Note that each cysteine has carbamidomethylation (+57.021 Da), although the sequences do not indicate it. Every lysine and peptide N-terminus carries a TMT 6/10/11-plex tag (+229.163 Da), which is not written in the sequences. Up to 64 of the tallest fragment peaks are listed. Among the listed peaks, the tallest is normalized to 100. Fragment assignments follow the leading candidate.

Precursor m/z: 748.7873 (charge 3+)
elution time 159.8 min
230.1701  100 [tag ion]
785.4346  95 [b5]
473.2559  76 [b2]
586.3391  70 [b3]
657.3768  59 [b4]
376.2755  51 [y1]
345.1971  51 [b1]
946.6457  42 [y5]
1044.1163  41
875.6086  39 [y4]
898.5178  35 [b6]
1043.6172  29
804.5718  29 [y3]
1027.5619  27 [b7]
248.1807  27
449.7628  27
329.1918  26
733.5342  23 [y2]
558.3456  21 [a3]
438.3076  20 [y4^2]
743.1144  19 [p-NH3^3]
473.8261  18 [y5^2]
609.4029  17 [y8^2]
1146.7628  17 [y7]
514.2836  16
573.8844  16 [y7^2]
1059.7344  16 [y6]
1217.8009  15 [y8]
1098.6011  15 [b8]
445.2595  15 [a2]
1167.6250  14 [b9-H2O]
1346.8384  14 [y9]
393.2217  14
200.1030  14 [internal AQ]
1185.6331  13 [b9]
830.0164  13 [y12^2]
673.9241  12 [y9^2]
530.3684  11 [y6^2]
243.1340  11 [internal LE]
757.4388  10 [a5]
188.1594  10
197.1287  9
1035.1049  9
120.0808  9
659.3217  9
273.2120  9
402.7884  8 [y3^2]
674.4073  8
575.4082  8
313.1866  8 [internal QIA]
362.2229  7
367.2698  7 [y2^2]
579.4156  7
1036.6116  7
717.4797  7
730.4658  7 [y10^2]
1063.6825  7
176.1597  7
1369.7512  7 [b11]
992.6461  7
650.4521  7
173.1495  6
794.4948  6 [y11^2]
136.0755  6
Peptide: DQIAQLEASLAAAKK
Match confidence: very high
Formula: C91[13C]12H177N22[15N]3O29
Calculated monoisotopic mass: 2243.3458 Da
Precursor error: -2.5 ppm
Share of listed intensity explained: 77%
Taxon: Homo sapiens
Order not fixed by the main ion series: none

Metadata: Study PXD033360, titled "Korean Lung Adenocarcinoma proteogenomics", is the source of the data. The sample originates from Homo sapiens. Sample conditions: material: lung tissue; clinical group: never-smoker lung adenocarcinoma without EGFR or ALK alteration; extract: tryptic peptides, high-pH reversed-phase fraction, global proteome; fraction: 10. Proteins were subjected to digestion with trypsin. How were the spectra acquired? On Q Exactive, using HCD.